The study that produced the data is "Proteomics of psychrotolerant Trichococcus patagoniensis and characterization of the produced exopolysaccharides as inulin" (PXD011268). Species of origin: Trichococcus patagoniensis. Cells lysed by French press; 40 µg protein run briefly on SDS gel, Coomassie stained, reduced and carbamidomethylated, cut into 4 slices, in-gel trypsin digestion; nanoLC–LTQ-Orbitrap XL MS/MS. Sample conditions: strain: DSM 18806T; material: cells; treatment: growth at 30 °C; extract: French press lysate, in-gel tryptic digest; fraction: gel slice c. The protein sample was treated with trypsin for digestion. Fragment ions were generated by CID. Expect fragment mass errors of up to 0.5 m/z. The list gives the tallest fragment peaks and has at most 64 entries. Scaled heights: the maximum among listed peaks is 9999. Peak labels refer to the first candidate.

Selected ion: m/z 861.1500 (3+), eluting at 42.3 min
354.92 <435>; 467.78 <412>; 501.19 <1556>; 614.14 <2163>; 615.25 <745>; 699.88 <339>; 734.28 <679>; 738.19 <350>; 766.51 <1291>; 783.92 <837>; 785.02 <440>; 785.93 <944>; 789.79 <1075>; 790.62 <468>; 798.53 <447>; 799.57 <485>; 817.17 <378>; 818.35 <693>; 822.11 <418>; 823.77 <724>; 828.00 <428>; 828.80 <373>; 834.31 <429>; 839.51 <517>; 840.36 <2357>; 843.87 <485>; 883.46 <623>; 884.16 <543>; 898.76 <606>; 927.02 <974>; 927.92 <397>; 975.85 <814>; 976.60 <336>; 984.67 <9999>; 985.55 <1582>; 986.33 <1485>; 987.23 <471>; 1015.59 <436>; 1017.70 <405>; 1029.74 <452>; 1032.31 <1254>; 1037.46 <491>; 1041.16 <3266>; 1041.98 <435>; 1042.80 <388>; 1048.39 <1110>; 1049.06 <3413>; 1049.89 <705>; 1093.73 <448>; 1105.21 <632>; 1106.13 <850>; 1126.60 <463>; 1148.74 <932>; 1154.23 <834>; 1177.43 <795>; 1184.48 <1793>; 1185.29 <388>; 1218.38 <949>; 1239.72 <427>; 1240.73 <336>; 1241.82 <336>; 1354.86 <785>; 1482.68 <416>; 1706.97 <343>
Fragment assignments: 501.19 [y4], 785.93 [y7 +GDI], 1126.60 [y10 +ALR], 798.53 [y14^2], 883.46 [y16^2 +GI], 1049.06 [y19^2 +KDS], 1105.21 [y20^2 +I], 1148.74 [y21^2 +S], 1184.48 [y22^2 +A], 1041.16 [b20^2], 1218.38 [b23^2 +PQE], 1037.46 [y9-18], 354.92 [b4-18], 614.14 [y5 or b6], 783.92 [y22-18^3 or y22-17^3], 927.02 [y17^2 or b18^2], 984.67 [y18^2 or b19^2], 1032.31 [b20-18^2 or b20-17^2]
Proposed peptide: TLASIKDSGIENILALRGDIPQEK (very strong)
Mods: none
Calculated monoisotopic mass: 2580.4123 Da
Intensity explained: 52%
Cleavages seen: 10 of 23
Protein match: Methylenetetrahydrofolate reductase (C8U37_12423, A0A2T5IBA6)
Protein's organism: Trichococcus patagoniensis